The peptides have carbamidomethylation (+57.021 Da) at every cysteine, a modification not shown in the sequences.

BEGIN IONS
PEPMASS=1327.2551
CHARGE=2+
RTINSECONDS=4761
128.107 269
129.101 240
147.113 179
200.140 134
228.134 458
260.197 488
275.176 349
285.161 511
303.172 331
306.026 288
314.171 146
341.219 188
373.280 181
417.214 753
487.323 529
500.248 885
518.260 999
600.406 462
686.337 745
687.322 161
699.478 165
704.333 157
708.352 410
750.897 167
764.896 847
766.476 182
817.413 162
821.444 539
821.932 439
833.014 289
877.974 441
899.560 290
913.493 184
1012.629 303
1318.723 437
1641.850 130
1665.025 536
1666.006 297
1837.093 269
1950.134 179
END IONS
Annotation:
128.11	a_1
129.10	y_1-H2O
147.11	y_1
200.14	NL-CO internal
228.13	NL internal
260.20	y_2
275.18	a_2
285.16	b_2-H2O
303.17	b_2
314.17	LAE internal
341.22	NLL internal
373.28	y_3
417.21	b_3
487.32	y_4
500.25	b_4-H2O
518.26	b_4
600.41	y_5
686.34	b_5-H2O
687.32	b_5-NH3
699.48	y_6
704.33	b_5
708.35	b_12^2+
764.90	b_13^2+
817.41	b_6
821.44	b_14^2+
833.01	y_15^2+
877.97	b_15^2+
899.56	y_8
913.49	b_16^2+
1012.63	y_9
1318.72	parent-NH3^2+
1641.85	b_14
1665.03	y_15
1837.09	y_17
1950.13	y_18
First choice: [Acetyl]-IFNTWLGDPSKNLLLAEVINIIK
P(correct): 80%
Other contenders: n/a

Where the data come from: The sample was obtained from Homo sapiens. Sample conditions: run type: fraction series; material: kidney cortex biopsy, pooled; fraction: gel slice 13. The peptides result from digestion with trypsin. Acquisition instrument: Q Exactive HF.